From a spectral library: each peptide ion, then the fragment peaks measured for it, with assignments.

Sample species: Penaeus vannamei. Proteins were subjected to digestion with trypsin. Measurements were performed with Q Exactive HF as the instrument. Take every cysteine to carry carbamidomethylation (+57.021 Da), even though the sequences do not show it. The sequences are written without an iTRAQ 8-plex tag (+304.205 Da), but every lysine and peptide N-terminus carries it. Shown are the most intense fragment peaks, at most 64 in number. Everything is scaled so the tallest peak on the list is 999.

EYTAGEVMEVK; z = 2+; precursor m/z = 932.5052
104.053 71 imm M
110.071 267
136.075 177 imm Y
139.086 108
141.093 135
143.101 265
143.110 97
145.099 383
145.110 133
147.110 135
158.081 102
159.104 99
160.088 128
161.111 101
163.098 76
163.110 164
175.118 207
188.109 90
201.181 999
203.183 194
205.190 102
216.097 76
219.192 693
219.709 152
221.194 143
251.143 82
253.080 131
305.209 242
319.189 64
323.218 135
404.277 72
420.233 347
434.251 753 b1+
451.314 595 y1+
550.379 216 y2+
569.322 116 a2+
574.270 69
597.315 284 b2+
663.361 80
679.433 76 y3+
680.356 121 b3-H2O+
698.363 158 b3+
741.407 67 a4+
769.395 173 b4+
810.476 113 y4+
826.428 132 b5+
832.444 177
888.502 73
914.466 146
927.474 111 a6+
955.461 404 b6+
1054.529 282 b7+
1166.637 83 y8+
1185.589 106 b8+
1314.636 145 b9+
1413.686 85 b10+
1414.710 72
1430.751 108 y10+
1431.713 66
1559.793 271
1645.841 74
1646.821 64
1703.893 72
1721.906 110
Confidence in the match: confident, 99%

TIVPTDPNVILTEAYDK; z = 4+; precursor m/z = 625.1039
102.055 95 imm E
110.072 98
130.065 52
136.076 531 imm Y
141.093 139
145.099 46
147.110 161
159.104 56
175.119 119
197.128 93 internal VP
201.182 84
203.183 202
205.189 60
207.112 70
212.103 275 internal PN
213.085 65 internal DP
215.139 53 internal LT
219.193 102
221.194 263
223.200 53
231.097 91 internal TE
239.094 58
253.077 106
283.174 48
296.125 94
302.132 45 internal TEA
305.207 142
310.212 74 internal IVP
311.171 325 internal PNV
314.134 185 internal PTD
362.225 65
369.195 66
388.242 272
403.230 62
406.254 421 b1+
424.255 128 internal PNVI
426.193 50 internal DPNV
451.312 642 y1+
475.315 68
491.345 107 a2+
501.328 232 b2-H2O+
516.317 56
518.341 55
519.338 999 b2+
525.228 161 internal PTDPN
537.331 53
562.814 84
566.339 488 y2+
590.410 87 a3+
596.305 75
606.294 49
612.350 92
618.407 771 b3+
621.351 100
679.367 47
729.403 317 y3+
737.382 139
800.441 200 y4+
929.485 93 y5+
931.533 173 b6+
1030.531 121 y6+
1142.607 49 b8+
1143.616 138 y7+
1256.700 66 y8+
Confidence in the match: confident, 99%